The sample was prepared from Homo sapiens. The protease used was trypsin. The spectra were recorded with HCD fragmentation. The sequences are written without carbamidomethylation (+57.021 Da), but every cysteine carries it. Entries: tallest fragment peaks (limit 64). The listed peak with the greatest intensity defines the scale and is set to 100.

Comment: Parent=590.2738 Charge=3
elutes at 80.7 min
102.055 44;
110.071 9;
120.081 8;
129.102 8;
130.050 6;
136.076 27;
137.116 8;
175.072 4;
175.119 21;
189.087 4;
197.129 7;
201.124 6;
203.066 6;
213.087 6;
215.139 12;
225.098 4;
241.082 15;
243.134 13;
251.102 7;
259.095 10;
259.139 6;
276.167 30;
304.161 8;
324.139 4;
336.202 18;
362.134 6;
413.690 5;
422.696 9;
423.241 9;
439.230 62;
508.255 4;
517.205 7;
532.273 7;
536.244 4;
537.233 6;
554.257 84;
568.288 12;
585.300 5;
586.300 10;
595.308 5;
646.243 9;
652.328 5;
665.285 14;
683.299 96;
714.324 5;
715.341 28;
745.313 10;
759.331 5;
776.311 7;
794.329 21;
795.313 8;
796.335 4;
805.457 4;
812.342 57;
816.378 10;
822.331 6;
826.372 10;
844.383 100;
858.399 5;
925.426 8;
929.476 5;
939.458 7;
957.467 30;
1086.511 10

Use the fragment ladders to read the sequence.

For precursor m/z 590.2738 and charge 3+: neutral mass 1767.800 Da.

y ions, from the C-terminus, starting at water plus a proton (19.018):
y1 175.119: +156.101 = R
y2 276.167: +101.048 = T
y3 439.230: +163.063 = Y
y4 554.257: +115.027 = tentatively D
y5 683.299: +129.042 = E
y6 812.342: +129.043 = E
y7 925.426: +113.084 = L/I
The last y ion falls 843.38 short of MH+, which corresponds to residues not identified by this step

b series, read from the N-terminus, beginning at a proton (1.007):
b 336.202: +335.195 = residues not identified by this step
b 586.300: +250.098 = a gap (could be S + Y, in either order)
b 715.341: +129.041 = E
b 844.383: +129.042 = E
b 957.467: +113.084 = L/I
b 1086.511: +129.044 = E

Partial sequence: <gap 335.195><gap 250.098>EELEE<gap 115.027>YTR. I and L are not distinguished.

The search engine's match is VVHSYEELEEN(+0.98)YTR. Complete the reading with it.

335.195: VVH, 335.196 by calculation
250.098: SY, 250.095 by calculation
115.027: N(+0.98), 115.027 by calculation
The whole peptide comes to 1767.795 Da, against 1767.800 measured.

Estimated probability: 99%
What each peak is:
mz,ion
102.06,Imm-E
110.07,Imm-H
136.08,Imm-Y
175.12,y(1)
215.14,int(EL-CO)
225.10,int(HS)
241.08,int(EE-H2O)
243.13,int(EL)
251.10,int(SY)
259.10,int(EE)
259.14,y(2)-NH3
276.17,y(2)
336.20,b(3)
413.69,b(7)-H2O²⁺
422.70,b(7)²⁺
439.23,y(3)
517.21,int(HSYE)
536.24,y(4)-H2O
537.23,y(4)-NH3
554.26,y(4)
568.29,b(5)-H2O
586.30,b(5)
665.29,y(5)-H2O
683.30,y(5)
715.34,b(6)
794.33,y(6)-H2O
795.31,y(6)-NH3
812.34,y(6)
826.37,b(7)-H2O
844.38,b(7)
925.43,y(7)
929.48,a(8)
939.46,b(8)-H2O
957.47,b(8)
1086.51,b(9)